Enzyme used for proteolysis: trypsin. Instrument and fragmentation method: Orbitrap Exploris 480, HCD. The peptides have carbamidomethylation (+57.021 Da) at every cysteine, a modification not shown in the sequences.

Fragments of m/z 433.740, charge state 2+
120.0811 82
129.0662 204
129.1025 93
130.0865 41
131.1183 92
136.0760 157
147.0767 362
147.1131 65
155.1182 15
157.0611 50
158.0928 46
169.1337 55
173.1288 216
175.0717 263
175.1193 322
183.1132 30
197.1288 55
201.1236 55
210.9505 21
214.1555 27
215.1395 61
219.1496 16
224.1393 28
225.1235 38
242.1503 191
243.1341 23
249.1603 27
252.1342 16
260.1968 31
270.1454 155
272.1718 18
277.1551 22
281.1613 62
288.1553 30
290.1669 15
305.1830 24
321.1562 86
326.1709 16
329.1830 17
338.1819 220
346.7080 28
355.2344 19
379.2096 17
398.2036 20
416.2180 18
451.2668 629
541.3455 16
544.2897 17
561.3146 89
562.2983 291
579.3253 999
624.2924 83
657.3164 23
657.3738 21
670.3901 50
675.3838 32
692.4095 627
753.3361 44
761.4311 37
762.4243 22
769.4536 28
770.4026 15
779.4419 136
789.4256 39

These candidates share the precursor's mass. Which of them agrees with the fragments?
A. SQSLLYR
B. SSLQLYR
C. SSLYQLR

The answer is B. Matched b and y ions stand at 5 for A, 11 for B and 8 for C.

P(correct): 99%
Annotation: 579.3253 [y4], 451.2668 [y3], 692.4095 [y5], 147.0767 [a2], 175.1193 [y1], 562.2983 [y4-17], 175.0717 [b2], 338.1819 [y2], 173.1288 [int SL-28], 242.1503 [int LQ], 136.0760 [imm. Y], 270.1454 [b3-18], 779.4419 [y6], 561.3146 [y4-18], 321.1562 [y2-17], 201.1236 [int SL], 157.0611 [b2-18], 158.0928 [y1-17], 761.4311 [y6-18], 675.3838 [y5-17], 183.1132 [int SL-18], 288.1553 [b3], 346.7080 [y5^2+], 249.1603 [int LY-28], 214.1555 [int LQ-28], 277.1551 [int LY], 398.2036 [b4-18], 355.2344 [int LQL], 416.2180 [b4], 329.1830 [int SLQ], 290.1669 [y4^2+]